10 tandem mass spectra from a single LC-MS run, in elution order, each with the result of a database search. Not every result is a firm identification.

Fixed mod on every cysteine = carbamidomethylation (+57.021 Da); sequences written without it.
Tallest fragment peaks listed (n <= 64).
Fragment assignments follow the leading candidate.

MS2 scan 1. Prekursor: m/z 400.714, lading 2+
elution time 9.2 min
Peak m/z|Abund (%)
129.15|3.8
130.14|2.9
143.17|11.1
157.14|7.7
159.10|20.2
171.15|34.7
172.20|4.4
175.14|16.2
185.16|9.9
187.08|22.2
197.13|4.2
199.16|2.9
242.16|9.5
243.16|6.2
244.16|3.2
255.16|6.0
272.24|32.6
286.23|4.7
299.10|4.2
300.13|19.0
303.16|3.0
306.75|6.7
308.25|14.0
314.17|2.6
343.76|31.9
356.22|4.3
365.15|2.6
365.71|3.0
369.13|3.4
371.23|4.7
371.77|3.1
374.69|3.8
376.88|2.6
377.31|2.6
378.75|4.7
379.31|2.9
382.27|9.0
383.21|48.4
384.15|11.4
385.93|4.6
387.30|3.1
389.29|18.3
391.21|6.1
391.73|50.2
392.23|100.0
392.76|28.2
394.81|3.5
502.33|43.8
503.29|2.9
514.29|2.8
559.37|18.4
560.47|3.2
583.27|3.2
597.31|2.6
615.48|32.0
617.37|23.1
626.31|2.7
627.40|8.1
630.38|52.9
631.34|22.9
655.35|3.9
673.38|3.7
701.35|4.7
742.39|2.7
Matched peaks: 143.17 -> a2; 157.14 -> y1-18; 171.15 -> b2; 175.14 -> y1; 242.16 -> b3; 286.23 -> y2-18; 382.27 -> b5-18; 391.73 -> parent-18^2; 502.33 -> y4; 503.29 -> y4 13C; 559.37 -> y5; 560.47 -> y5 13C; 626.31 -> b7; 630.38 -> y6; 631.34 -> y6 13C; 701.35 -> y7
Likeliest peptide: VAAGTPER
Match confidence: 75%

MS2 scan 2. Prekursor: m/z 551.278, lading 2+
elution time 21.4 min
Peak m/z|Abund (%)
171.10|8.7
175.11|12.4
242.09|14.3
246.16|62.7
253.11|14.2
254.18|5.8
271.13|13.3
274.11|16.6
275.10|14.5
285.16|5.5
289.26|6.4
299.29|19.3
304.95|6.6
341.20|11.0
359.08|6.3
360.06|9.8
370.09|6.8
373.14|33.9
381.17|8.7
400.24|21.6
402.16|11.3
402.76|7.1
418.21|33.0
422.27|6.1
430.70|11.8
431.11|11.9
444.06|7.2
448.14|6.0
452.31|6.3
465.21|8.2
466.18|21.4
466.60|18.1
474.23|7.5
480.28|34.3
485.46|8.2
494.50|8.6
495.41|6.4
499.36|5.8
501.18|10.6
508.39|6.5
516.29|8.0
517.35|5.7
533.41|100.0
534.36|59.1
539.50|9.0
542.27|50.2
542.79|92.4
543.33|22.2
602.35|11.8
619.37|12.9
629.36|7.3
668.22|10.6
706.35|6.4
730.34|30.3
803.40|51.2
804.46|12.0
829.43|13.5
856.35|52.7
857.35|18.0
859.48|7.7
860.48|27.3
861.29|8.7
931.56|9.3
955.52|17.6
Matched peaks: 171.10 -> b2; 242.09 -> b3; 246.16 -> y2; 271.13 -> a4; 299.29 -> b4; 402.16 -> y8^2; 430.70 -> y9^2; 465.21 -> b6-18; 542.27 -> parent-18^2; 602.35 -> y6-17; 619.37 -> y6; 706.35 -> y7; 803.40 -> y8; 804.46 -> y8 13C; 856.35 -> b10; 857.35 -> b10 13C; 860.48 -> y9; 861.29 -> y9 13C; 931.56 -> y10; 955.52 -> b11
Likeliest peptide: LGAGPSGSNDVK
Match confidence: 98%
Bond coverage: 7 of 11; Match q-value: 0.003; Protein: Protein kinase domain-containing protein (AB1Y20_020450, A0AB34JXE1); Protein positions: 375-386; Species: Prymnesium parvum

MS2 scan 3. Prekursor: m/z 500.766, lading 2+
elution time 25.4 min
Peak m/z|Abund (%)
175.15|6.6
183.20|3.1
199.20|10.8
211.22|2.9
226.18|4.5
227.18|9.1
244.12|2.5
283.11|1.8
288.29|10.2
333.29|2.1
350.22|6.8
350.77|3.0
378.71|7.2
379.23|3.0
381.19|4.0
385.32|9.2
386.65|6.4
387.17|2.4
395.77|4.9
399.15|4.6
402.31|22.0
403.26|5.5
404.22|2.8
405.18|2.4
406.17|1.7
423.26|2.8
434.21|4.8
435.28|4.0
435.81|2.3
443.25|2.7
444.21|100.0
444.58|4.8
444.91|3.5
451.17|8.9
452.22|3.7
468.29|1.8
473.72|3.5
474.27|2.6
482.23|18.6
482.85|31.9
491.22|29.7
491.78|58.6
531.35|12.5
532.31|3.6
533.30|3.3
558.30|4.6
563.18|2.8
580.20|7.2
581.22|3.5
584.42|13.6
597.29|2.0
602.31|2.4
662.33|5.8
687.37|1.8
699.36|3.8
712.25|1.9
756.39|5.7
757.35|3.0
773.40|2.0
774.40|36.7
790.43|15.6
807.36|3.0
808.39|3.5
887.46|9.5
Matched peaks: 183.20 -> a2; 211.22 -> b2; 333.29 -> y3; 444.21 -> y8^2; 451.17 -> b4-17; 452.22 -> b4-17 13C; 468.29 -> b4; 491.78 -> parent-18^2; 580.20 -> b5-17; 581.22 -> b5-17 13C; 597.29 -> b5; 662.33 -> y6; 773.40 -> y7-17; 790.43 -> y7; 887.46 -> y8
Likeliest peptide: IPQEEASVK
Match confidence: 90%
Bond coverage: 6 of 8; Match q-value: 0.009; Protein: PH domain-containing protein (AB1Y20_004826, A0AB34IZV7); Protein positions: 235-243; Species: Prymnesium parvum

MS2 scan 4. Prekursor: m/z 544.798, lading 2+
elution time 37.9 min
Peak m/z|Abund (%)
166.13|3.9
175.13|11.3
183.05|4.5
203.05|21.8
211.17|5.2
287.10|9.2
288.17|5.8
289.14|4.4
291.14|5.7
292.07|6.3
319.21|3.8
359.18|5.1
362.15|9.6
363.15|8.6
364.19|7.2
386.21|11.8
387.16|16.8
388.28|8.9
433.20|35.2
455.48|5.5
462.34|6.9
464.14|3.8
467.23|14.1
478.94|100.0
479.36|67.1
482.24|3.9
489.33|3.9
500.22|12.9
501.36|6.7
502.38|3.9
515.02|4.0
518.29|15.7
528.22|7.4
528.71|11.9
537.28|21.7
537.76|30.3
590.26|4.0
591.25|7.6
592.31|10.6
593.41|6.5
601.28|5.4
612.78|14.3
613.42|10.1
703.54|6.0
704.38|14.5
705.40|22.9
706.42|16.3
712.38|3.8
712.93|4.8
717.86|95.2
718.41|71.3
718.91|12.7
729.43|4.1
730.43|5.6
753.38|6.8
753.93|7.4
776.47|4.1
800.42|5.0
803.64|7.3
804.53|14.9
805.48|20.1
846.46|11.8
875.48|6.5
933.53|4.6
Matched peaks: 175.13 -> y1 or a2; 203.05 -> b2; 359.18 -> y3; 387.16 -> b4-18; 500.22 -> b5-18; 518.29 -> b5; 613.42 -> b6-18; 712.38 -> b7-18; 730.43 -> b7
Likeliest peptide: SDSDLLVALR
Match confidence: 85%
Bond coverage: 3 of 9; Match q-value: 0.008

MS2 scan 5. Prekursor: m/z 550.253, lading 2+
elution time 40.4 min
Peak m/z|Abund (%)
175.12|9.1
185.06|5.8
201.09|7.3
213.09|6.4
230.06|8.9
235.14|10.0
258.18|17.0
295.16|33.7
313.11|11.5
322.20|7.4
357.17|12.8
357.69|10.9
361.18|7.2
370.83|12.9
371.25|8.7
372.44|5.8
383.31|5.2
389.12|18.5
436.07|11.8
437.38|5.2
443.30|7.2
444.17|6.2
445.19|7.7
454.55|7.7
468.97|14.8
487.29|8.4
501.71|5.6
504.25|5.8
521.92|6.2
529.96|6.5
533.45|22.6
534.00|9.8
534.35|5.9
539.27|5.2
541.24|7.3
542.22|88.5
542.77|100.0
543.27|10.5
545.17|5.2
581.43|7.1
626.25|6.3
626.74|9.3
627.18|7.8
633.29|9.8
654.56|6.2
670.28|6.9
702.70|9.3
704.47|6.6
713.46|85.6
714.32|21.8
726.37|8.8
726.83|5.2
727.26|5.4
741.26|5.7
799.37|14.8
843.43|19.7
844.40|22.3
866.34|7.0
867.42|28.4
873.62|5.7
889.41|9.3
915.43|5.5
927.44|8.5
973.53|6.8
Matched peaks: nothing assigned
Likeliest peptide: no confident match

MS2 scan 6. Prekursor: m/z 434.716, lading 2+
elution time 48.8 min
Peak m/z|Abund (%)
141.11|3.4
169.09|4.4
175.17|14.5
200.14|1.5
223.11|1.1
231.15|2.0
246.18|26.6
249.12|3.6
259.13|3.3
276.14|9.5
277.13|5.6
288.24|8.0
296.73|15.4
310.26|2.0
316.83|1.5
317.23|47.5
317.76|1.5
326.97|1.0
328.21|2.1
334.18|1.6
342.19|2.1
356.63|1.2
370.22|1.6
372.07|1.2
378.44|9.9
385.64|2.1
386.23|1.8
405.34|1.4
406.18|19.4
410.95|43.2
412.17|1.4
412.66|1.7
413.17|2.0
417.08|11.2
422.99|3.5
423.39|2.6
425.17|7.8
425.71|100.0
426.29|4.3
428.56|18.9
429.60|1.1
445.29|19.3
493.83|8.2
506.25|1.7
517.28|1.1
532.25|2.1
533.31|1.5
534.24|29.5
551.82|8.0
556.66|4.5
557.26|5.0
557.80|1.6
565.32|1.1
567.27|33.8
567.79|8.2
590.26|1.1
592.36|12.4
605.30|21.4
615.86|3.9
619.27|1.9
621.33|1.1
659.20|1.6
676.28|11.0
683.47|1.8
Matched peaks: 175.17 -> y1; 246.18 -> y2; 249.12 -> a2; 259.13 -> b2-18; 277.13 -> b2; 296.73 -> y5^2; 317.23 -> y3; 406.18 -> b3-18; 425.71 -> parent-18^2; 445.29 -> y4; 534.24 -> b4-18; 592.36 -> y5; 605.30 -> b5-18; 676.28 -> b6-18
Likeliest peptide: EFFQAAR
Match confidence: 95%
Bond coverage: 5 of 6; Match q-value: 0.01; Protein: acetylornithine transaminase (AB1Y20_000970, A0AB34K9J0); Protein positions: 254-260; Species: Prymnesium parvum

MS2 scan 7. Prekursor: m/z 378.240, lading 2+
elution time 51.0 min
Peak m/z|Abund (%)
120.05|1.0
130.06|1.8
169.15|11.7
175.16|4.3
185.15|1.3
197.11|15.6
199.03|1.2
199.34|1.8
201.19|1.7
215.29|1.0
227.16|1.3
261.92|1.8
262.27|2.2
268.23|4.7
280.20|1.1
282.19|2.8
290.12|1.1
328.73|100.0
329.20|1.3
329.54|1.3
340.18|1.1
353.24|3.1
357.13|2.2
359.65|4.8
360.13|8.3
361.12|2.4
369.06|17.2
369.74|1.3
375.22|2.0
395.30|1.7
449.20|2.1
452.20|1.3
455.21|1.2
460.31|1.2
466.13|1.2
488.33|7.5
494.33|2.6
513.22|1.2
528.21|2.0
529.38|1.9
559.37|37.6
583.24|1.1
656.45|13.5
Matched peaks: 169.15 -> a2; 175.16 -> y1; 197.11 -> b2; 262.27 -> y2; 268.23 -> b3; 328.73 -> y6^2; 353.24 -> a4; 369.06 -> parent-18^2; 488.33 -> y4; 494.33 -> b5; 559.37 -> y5; 656.45 -> y6
Likeliest peptide: VPALLSR
Match confidence: 95%
Bond coverage: 5 of 6; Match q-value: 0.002

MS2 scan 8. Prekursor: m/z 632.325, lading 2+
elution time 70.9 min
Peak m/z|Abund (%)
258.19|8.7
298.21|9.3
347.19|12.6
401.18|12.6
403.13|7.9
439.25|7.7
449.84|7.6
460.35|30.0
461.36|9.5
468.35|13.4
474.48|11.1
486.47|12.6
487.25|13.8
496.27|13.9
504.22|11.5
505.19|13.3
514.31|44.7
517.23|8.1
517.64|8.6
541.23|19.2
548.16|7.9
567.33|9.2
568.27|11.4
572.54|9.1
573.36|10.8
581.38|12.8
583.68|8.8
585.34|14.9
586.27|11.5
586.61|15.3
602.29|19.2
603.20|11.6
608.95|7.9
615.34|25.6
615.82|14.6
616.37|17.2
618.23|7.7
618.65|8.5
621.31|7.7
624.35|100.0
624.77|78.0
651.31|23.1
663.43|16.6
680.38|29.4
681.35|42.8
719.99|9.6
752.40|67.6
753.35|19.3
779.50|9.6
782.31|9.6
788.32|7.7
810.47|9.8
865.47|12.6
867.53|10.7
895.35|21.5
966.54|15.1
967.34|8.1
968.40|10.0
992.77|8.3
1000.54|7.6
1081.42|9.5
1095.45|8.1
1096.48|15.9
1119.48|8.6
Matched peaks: nothing assigned
Likeliest peptide: no confident match

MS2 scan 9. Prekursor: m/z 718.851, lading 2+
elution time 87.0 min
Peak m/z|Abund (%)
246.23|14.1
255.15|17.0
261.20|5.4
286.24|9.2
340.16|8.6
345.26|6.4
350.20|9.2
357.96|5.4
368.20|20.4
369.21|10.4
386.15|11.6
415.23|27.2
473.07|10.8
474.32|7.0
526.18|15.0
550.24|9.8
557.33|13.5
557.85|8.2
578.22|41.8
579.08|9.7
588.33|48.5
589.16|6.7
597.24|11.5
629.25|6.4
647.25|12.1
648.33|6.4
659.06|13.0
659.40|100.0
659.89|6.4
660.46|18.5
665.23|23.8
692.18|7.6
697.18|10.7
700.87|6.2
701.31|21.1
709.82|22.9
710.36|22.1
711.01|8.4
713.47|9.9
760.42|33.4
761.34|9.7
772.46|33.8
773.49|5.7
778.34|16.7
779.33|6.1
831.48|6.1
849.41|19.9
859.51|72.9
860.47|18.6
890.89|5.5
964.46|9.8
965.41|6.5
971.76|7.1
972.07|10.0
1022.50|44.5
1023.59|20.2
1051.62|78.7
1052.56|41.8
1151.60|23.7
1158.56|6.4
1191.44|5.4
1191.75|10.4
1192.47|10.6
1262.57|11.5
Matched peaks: 246.23 -> y2; 261.20 -> b2; 345.26 -> y3; 473.07 -> y5; 578.22 -> a5; 588.33 -> b5-18; 589.16 -> b5-18 13C; 659.40 -> y6; 709.82 -> parent-18^2; 713.47 -> y7-17; 760.42 -> b7-18; 761.34 -> b7-18 13C; 778.34 -> b7; 779.33 -> b7 13C; 831.48 -> y8; 964.46 -> b8; 965.41 -> b8 13C; 1158.56 -> y11-18; 1191.75 -> b11; 1262.57 -> b12
Likeliest peptide: [Acetyl]-M[Oxidation]AM[Oxidation]VVTAWAGVAR
Match confidence: 50%

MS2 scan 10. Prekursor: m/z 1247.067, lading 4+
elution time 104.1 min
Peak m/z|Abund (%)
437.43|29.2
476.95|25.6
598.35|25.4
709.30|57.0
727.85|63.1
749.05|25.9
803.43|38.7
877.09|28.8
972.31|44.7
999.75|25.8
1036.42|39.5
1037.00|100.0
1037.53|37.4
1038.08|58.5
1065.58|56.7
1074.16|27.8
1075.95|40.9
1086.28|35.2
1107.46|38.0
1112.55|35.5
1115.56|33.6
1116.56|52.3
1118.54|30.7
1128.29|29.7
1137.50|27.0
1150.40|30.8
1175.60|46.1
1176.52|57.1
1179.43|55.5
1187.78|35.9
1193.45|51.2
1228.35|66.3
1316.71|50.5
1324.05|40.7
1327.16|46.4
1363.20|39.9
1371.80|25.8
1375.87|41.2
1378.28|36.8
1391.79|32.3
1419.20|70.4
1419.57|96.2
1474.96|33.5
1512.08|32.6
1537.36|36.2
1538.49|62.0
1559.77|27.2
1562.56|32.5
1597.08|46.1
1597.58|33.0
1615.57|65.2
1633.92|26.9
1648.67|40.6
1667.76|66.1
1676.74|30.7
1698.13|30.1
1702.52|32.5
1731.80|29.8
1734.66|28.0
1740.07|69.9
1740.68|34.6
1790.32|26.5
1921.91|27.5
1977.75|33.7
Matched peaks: nothing assigned
Likeliest peptide: not identified

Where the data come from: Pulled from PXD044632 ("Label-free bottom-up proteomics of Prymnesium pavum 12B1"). The sample was prepared from Prymnesium parvum. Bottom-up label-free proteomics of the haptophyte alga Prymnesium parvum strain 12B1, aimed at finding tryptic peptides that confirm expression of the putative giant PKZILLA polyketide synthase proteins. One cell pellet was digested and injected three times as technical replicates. The sample: strain: 12B1; material: lyophilized cell pellet; extract: tryptic peptides (urea/SDS lysate). Proteins were proteolysed with trypsin. The fragmentation method was CID, and the measurements were made on Orbitrap Fusion. Low-resolution MS/MS; allow 0.5 m/z on fragment masses.